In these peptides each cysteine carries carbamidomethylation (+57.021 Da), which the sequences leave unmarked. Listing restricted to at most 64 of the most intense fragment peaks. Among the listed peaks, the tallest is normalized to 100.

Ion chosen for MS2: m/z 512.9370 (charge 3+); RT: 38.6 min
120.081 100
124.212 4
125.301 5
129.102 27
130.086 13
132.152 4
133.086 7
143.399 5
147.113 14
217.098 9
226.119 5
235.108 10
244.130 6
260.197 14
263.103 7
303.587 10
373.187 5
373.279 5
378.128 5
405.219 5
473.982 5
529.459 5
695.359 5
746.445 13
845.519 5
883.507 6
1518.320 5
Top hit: FDDADKVMEILLK
Assignment confidence: confident, 99%
Modified residues: none
Theoretical neutral mass: 1535.7905 Da
Explained intensity: 74%
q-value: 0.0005
Organism: Anncaliia algerae
Precursor neutral mass: 1535.789 Da
Order taken from the database: A4-K6, M8-I10
Peak identities:
120.081 100 Imm-F
124.212 4 unknown
125.301 5 unknown
129.102 27 y1-H2O
130.086 13 y1-NH3
132.152 4 unknown
133.086 7 unknown
143.399 5 unknown
147.113 14 y1
217.098 9 unknown
226.119 5 unknown
235.108 10 a2
244.130 6 internal-DK
260.197 14 y2
263.103 7 b2
303.587 10 unknown
373.187 5 unknown
373.279 5 y3
378.128 5 b3
405.219 5 unknown
473.982 5 unknown
529.459 5 unknown
695.359 5 y12++
746.445 13 y6
845.519 5 y7
883.507 6 unknown
1518.320 5 unknown

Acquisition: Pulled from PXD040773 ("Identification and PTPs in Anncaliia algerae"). The origin of the sample is Anncaliia algerae. The study sought new polar tube proteins of the microsporidian Anncaliia algerae. Polar tubes were purified from germinated spores, and their proteins were extracted in three ways (total extract, SDS extract, and sequential SDS then DTT extract) and identified by LC-MS/MS. Digestion enzyme: trypsin. Precursors were fragmented using HCD; instrument: Q Exactive HF.